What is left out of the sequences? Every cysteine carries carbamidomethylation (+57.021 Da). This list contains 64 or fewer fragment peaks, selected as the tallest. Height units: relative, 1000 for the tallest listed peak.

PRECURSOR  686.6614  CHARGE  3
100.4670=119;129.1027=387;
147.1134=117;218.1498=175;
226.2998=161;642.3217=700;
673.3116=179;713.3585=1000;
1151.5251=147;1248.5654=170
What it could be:
- [+43.0058]-VVREDAPPEDKESESEAK: tentative, 40%
Precursor neutral mass: 2056.962 Da
Marked peaks:
129.1027: y1-H2O
147.1134: y1
218.1498: y2
642.3217: b5
673.3116: y12²⁺
713.3585: b6
1151.5251: b10
1248.5654: y11

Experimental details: The sample was taken from Mus musculus. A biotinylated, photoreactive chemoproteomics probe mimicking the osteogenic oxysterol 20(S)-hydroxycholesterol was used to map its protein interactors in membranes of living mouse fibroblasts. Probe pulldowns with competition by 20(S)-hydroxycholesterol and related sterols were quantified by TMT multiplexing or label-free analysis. Recorded for this sample: strain: NIH3T3; material: cell lysate; extract: biotinylated 20(S)-hydroxycholesterol probe pulldown. Proteolytic enzyme: trypsin. Tandem mass spectra were obtained by HCD.